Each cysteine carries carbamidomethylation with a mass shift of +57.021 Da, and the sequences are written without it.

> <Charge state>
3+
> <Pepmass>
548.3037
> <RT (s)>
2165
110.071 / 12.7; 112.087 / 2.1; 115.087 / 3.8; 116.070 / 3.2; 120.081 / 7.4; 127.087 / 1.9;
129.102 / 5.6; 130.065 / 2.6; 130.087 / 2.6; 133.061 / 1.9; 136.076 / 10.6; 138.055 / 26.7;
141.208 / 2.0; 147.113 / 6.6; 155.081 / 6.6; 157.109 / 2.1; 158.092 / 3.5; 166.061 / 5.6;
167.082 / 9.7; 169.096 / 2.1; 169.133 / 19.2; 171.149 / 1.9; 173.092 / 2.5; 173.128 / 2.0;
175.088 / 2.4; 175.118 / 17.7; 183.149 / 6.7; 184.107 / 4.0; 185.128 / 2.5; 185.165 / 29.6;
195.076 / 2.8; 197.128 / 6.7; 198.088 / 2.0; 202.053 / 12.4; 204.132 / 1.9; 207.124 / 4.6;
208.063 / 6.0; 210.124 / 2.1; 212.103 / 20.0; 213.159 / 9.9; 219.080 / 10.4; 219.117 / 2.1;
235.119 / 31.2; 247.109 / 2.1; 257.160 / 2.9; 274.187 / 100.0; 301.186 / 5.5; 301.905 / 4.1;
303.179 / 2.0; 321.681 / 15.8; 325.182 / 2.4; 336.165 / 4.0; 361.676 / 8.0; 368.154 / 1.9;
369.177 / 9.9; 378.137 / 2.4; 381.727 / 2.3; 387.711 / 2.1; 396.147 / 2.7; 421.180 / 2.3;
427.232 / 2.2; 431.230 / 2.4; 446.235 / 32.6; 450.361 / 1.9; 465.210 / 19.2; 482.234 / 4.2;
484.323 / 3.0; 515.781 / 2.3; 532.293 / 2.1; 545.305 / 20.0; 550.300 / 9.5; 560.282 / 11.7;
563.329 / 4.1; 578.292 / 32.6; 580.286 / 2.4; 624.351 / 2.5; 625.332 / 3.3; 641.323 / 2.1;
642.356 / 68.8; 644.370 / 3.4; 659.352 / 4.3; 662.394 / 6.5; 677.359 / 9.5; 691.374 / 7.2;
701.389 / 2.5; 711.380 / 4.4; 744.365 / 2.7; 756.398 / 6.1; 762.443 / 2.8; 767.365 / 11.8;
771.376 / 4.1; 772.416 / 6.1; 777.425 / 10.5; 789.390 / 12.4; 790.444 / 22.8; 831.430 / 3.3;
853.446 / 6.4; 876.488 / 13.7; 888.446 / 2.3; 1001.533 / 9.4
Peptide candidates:
* LVPHTELPNPVGDVR (confidence 0.99)
Elemental formula: C73H119N21O22
Precursor error: +3.3 ppm
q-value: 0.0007
Neutral mass: 1641.889 Da
Labelled peaks: imm(H) (110.071) | imm(R-NH3) (112.087) | y(1)-H2O (157.109) | y(1)-NH3 (158.092) | internal VP-CO (169.133) | y(1) (175.118) | internal PN-CO (184.107) | a(2) (185.165) | internal VP (197.128) | internal PH-CO (207.124) | internal PN (212.103) | b(2) (213.159) | internal PH (235.119) | y(2)-NH3 (257.160) | y(2) (274.187) | y(6)^2 (321.681) | internal PHT (336.165) | internal HTE (368.154) | internal PVGD (369.177) | y(8)^2 (427.232) | y(4) (446.235) | internal PHTE (465.210) | y(5) (545.305) | internal PHTEL (578.292) | y(6)-H2O (624.351) | y(6)-NH3 (625.332) | y(6) (642.356) | b(6)-H2O (659.352) | b(6) (677.359) | y(7) (756.398) | b(7) (790.444) | y(8) (853.446) | b(9) (1001.533)

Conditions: Protease: trypsin. Tandem mass spectra were obtained on Q Exactive by means of HCD fragmentation.